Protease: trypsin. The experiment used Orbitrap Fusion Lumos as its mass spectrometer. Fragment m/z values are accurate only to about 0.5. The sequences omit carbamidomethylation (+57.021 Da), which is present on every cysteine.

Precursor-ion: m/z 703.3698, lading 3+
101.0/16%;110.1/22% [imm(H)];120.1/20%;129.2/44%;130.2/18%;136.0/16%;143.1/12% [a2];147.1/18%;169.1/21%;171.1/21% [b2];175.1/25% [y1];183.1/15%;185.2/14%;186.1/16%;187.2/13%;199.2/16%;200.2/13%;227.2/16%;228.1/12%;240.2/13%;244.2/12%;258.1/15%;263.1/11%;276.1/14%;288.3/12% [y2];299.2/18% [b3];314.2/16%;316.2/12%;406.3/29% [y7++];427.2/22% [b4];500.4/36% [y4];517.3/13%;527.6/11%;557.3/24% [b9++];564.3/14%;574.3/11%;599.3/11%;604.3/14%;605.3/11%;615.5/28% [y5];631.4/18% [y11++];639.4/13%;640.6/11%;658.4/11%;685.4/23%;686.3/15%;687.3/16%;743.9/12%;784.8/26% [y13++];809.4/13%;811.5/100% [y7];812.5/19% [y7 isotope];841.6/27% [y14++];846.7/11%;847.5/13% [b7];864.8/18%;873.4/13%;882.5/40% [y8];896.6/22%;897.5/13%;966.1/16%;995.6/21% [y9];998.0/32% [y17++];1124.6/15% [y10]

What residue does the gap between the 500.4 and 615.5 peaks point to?
Taking the difference yields 115.1, in agreement with aspartate (D), residue mass 115.0.

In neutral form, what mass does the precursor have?
M = (m/z − 1.00728) × 3 = 2107.088 Da.

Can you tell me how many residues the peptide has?
Number of residues: 18.

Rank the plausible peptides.
LGQQICM[Oxidation]HELAPVDLVIR (0.99)

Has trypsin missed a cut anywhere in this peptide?
None were missed.

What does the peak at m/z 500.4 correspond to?
Ion y4 is the peak at m/z 500.4: the last 4 residues (LVIR), charge 1+.

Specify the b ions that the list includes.
b2, b3, b4, b7 and b9.

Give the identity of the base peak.
The m/z 811.5 peak is y7, meaning the last 7 residues (PVDLVIR), charge 1+.